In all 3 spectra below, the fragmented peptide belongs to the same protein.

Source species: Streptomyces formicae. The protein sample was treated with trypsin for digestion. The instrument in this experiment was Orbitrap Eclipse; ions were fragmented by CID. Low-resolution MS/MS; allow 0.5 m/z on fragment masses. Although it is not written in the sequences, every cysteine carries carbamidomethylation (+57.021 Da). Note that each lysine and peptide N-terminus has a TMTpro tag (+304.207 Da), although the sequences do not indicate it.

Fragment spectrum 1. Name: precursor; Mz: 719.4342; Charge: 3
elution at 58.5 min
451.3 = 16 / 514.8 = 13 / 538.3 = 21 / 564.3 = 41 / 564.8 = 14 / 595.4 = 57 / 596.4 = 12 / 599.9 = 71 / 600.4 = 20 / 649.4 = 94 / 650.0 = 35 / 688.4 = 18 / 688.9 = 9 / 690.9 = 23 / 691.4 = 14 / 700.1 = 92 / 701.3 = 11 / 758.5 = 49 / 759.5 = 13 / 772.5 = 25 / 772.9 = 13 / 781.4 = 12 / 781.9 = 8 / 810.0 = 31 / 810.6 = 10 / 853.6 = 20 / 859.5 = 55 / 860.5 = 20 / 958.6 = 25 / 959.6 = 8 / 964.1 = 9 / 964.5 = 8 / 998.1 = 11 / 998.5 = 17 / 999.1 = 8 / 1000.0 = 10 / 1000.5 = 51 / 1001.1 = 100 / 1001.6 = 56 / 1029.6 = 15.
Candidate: KAGYVAVTYGSK (prob. 0.99)
Peak assignments: 451.3 y1 | 514.8 b4 2+ | 538.3 y2 | 564.8 y8 2+ | 595.4 y3 | 596.4 y3 M+1 | 599.9 b6 2+ | 649.4 b7 2+ | 690.9 b8-H2O 2+ | 700.1 b8 2+ | 758.5 y4 | 759.5 y4 M+1 | 772.5 b9-H2O 2+ | 781.4 b9 2+ | 810.0 b10 2+ | 853.6 b11 2+ | 859.5 y5 | 860.5 y5 M+1 | 958.6 y6 | 959.6 y6 M+1 | 1029.6 y7

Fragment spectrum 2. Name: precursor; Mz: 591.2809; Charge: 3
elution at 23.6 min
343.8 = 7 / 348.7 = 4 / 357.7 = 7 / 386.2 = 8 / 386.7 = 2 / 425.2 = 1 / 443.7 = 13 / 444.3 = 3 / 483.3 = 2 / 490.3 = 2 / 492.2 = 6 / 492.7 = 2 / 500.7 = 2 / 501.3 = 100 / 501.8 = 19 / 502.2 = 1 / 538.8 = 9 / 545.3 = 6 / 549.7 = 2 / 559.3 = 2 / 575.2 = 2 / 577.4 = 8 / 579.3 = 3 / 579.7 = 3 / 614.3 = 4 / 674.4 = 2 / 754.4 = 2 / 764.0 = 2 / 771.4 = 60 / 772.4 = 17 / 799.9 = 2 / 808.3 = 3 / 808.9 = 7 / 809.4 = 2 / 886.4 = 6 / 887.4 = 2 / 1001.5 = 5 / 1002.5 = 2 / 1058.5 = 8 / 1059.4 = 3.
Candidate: QGSHGDDPEGQNAR (prob. 0.99)
Peak assignments: 357.7 b4 2+ | 443.7 y8 2+ or b6 2+ | 490.3 b2 | 501.3 y9 2+ or b7 2+ | 545.3 y5 | 559.3 b3-H2O | 577.4 b3 | 614.3 b9 2+ | 674.4 y6 | 771.4 y7 or b5 | 1058.5 y10 | 1059.4 y10 M+1

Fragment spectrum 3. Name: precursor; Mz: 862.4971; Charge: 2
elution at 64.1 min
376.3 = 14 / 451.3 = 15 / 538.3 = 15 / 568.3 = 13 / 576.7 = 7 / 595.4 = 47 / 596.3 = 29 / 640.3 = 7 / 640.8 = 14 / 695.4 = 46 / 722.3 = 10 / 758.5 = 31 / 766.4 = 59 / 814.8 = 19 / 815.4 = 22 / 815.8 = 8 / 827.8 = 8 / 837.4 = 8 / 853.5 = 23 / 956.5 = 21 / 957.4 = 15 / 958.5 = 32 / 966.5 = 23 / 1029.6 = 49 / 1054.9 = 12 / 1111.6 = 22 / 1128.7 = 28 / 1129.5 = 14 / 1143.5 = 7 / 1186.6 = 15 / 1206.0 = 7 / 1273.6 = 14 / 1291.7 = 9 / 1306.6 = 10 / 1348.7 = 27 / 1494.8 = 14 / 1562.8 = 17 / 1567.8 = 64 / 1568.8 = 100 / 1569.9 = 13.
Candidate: AGYVAVTYGSK (prob. 0.99)
Peak assignments: 376.3 b1 | 451.3 y1 | 538.3 y2 | 568.3 a3 | 595.4 y3 | 596.3 b3 | 695.4 b4 | 758.5 y4 | 766.4 b5 | 837.4 a6 | 853.5 precursor-H2O 2+ | 958.5 y6 | 966.5 b7 | 1029.6 y7 | 1111.6 b8-H2O or y8-NH3 | 1128.7 y8 | 1186.6 b9 | 1273.6 b10 | 1291.7 y9 | 1348.7 y10

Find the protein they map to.
Putative integrin-like protein (KY5_0217c, A0A291Q161).

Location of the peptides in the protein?
KAGYVAVTYGSK (78-89), AGYVAVTYGSK (79-89), QGSHGDDPEGQNAR (194-207).

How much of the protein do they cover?
The peptides include 26 of the 509 residues of the protein (5%).